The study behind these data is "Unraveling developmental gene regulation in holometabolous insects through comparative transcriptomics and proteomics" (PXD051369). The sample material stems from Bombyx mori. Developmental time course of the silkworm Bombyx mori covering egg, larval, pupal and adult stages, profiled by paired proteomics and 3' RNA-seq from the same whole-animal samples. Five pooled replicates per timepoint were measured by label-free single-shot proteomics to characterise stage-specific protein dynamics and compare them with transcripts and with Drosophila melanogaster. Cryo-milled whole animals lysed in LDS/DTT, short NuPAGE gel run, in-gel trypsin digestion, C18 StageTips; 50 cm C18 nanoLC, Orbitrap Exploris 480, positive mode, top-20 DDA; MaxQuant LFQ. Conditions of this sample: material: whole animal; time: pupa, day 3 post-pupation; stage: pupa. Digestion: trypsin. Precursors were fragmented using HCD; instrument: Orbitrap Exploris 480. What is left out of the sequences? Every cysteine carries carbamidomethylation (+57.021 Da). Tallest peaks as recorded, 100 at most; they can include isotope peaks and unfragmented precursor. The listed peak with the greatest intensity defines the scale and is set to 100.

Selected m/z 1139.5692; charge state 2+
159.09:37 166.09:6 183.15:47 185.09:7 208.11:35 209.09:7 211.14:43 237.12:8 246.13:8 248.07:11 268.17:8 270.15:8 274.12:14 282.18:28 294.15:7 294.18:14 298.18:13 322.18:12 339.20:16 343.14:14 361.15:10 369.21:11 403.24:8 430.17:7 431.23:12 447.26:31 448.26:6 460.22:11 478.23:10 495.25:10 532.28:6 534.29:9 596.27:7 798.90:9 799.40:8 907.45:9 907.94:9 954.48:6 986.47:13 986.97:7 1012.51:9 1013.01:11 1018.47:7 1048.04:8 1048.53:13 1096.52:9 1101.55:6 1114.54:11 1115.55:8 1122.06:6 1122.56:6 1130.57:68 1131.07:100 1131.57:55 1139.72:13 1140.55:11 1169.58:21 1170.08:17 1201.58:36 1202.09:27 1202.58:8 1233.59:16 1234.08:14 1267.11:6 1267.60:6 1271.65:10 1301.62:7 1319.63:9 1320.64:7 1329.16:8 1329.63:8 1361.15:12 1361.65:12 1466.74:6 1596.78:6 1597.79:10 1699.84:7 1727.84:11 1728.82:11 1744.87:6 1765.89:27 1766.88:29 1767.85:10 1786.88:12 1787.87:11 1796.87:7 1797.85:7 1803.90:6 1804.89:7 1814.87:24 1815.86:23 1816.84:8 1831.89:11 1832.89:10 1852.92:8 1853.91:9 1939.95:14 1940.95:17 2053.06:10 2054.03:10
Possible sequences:
  QPISSPAMYRPSLNAMSPLAF (very high, 99%)
Formula: C102H160N26O29S2
Calculated mass: 2277.1286 Da
Precursor mass error: -2.1 ppm
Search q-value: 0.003
Cleavage: one end was not made by the enzyme
Order not fixed by the main ion series: Q1-I3, P6-A7, Y9-M16, P18-L19
Fragment annotation: y_1+ = 166.09, b_2-H2O+ = 208.11, b_2-NH3+ = 209.09, y_2+ = 237.12, int PLA = 282.18, int PIS = 298.18, b_3-NH3+ = 322.18, b_3+ = 339.20, int SPLA = 369.21, y_4+ = 447.26, y_4+ isotope = 448.26, y_5+ = 534.29, b_15-NH3++ = 798.90, b_15-NH3++ isotope = 799.40, b_17-H2O++ = 907.45, b_17-H2O++ isotope = 907.94, b_19-H2O++ = 1012.51, b_19-H2O++ isotope = 1013.01, b_20-H2O++ = 1048.04, b_20-NH3++ = 1048.53, b_10-NH3+ = 1114.54, b_10-NH3+ isotope = 1115.55, p-H2O++ = 1130.57, p-H2O++ isotope = 1131.07, p-H2O++ 2nd isotope = 1131.57, y_13+ = 1466.74, b_15-NH3+ = 1596.78, y_14+ = 1597.79, b_16-NH3+ = 1727.84, b_16+ = 1744.87, y_16+ = 1765.89, a_17+ = 1803.90, a_17+ isotope = 1804.89, b_17-NH3+ = 1814.87, b_17+ = 1831.89, b_17+ isotope = 1832.89, y_17+ = 1852.92, y_17+ isotope = 1853.91, y_18+ = 1939.95, y_18+ isotope = 1940.95